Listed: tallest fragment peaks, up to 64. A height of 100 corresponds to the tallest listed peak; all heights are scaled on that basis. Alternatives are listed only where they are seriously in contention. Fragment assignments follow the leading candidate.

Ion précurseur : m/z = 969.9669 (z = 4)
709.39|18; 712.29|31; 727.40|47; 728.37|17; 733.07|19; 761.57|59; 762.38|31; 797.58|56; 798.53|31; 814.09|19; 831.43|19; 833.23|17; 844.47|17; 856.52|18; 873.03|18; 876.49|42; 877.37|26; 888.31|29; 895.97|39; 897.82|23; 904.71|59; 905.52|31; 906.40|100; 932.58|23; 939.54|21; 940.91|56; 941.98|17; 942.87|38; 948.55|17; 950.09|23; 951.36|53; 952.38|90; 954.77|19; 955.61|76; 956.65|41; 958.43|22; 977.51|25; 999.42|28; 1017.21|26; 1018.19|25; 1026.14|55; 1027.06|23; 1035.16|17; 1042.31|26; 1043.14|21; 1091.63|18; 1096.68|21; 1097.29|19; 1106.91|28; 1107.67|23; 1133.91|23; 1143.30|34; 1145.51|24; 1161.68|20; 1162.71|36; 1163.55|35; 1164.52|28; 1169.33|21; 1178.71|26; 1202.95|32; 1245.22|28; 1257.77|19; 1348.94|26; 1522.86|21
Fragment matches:
761.57,y7
876.49,y8
977.51,y9
733.07,y13^2
955.61,y17^2
1106.91,y20^2
727.40,b7
1522.86,b16
897.82,b19^2
940.91,b20^2
1035.16,b22^2
1257.77,b26^2
1145.51,y10-H2O
709.39,b7-H2O
1026.14,b22-H2O^2
728.37,b7 M+1
762.38,y7 M+1
877.37,y8 M+1
Best hit: M[+15.9949]TPQPGVPAEEAGAAVAAESSTGTWTTVWTDGLTSLDR (90%)
Molecular formula: C166H258N44O61S; Calculated mass: 3875.8160 Da; Mass error: +5.8 ppm; Bonds covered: 12 of 37; Protein match: Ribulose bisphosphate carboxylase large chain (rbcL, A0A097A054); Location: 42-79; Measured neutral mass: 3875.838 Da; Residues the ladder does not order: M1-V7, P8-V16, G23-W25, T27-W29, G32-R38

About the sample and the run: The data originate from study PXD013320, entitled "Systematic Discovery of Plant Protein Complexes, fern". Biological source: Ceratopteris richardii. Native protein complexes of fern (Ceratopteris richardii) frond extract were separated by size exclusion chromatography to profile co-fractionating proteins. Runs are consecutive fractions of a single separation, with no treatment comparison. Recorded for this sample: run type: fraction series; material: frond extract; extract: native extract, size exclusion chromatography. Cleaved with trypsin. For these measurements the instrument was Orbitrap Fusion. Fragment m/z values are accurate only to about 0.5.